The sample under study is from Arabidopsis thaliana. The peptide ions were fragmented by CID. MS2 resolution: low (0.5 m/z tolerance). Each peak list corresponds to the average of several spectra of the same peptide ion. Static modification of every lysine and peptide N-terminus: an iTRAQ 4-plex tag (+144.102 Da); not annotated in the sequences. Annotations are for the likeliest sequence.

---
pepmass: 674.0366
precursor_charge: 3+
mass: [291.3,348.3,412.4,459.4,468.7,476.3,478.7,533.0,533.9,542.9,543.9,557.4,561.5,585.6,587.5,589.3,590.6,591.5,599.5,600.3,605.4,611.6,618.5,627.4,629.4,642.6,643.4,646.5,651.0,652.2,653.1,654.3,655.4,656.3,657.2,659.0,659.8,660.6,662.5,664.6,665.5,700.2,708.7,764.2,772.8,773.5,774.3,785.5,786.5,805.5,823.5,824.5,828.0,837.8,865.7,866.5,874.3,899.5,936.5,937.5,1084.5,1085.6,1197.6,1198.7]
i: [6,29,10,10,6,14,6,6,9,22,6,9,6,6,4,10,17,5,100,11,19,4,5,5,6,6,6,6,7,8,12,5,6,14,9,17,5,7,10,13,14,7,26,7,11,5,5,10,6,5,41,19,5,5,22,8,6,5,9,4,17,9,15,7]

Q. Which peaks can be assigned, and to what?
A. 291.3 y1 +K | 348.3 y2 +G | 476.3 y3 +Q | 605.4 y4 +E | 823.5 y6 +FA | 412.4 y6(2+) | 936.5 y7 +I | 533.0 y8(2+) +Q | 561.5 y9(2+) +G | 618.5 y10(2+) +N | 557.4 b4 | 785.5 b6 +DI | 899.5 b7 +N | 478.7 b8(2+) +G | 1084.5 b9 +Q | 542.9 b9(2+) | 1197.6 b10 +I | 599.5 b10(2+) | 708.7 b12(2+) +FA | 772.8 b13(2+) +E | 865.7 b15(2+) +QG | 805.5 y6-H2O | 654.3 b5-H2O | 533.9 b9-H2O(2+) | 590.6 b10-H2O(2+) | 828.0 b14-H2O(2+) | 786.5 b6+i | 824.5 y6+i | 937.5 y7+i | 1085.6 b9+i | 1198.7 b10+i

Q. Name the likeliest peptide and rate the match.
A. ADLLDINGQIFAEQGK, 99%

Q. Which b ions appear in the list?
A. b4, b6, b7, b8, b9, b10, b12, b13 and b15.

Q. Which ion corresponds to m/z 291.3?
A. The ion at m/z 291.3 is y1, corresponding to the last residue (K), charge 1+.

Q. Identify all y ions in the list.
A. y1, y2, y3, y4, y6, y7, y8, y9 and y10.